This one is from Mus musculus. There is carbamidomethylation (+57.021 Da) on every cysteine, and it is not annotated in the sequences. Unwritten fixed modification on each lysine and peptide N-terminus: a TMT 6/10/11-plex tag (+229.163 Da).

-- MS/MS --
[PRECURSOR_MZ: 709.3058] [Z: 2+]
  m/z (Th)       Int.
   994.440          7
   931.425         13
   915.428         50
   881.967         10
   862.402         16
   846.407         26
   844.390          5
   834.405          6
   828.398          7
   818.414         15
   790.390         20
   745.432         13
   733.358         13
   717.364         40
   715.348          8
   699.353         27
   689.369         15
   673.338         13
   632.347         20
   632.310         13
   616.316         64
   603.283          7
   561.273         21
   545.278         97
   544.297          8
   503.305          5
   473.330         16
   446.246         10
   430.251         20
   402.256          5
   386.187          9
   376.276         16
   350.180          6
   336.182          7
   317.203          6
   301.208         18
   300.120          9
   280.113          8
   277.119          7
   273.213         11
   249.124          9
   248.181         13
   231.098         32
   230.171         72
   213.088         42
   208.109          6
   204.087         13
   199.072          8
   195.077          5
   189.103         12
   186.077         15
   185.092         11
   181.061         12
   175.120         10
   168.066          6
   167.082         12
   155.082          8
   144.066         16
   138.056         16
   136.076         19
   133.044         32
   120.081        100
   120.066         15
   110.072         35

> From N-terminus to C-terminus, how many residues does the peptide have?
It has 10 residues.

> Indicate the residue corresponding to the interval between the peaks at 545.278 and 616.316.
Difference 71.038, in line with alanine (A) (residue mass 71.037).

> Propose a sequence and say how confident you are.
AEDAEEAMS[Phospho]R
Reliability: fairly confident, 90%

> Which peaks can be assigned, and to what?
175.120 y1
230.171 whole tag
273.213 a1
301.208 b1
402.256 a2
430.251 b2
545.278 b3
616.316 b4

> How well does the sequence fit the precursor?
The m/z should be 709.2970 in theory, so the error is +12.4 ppm.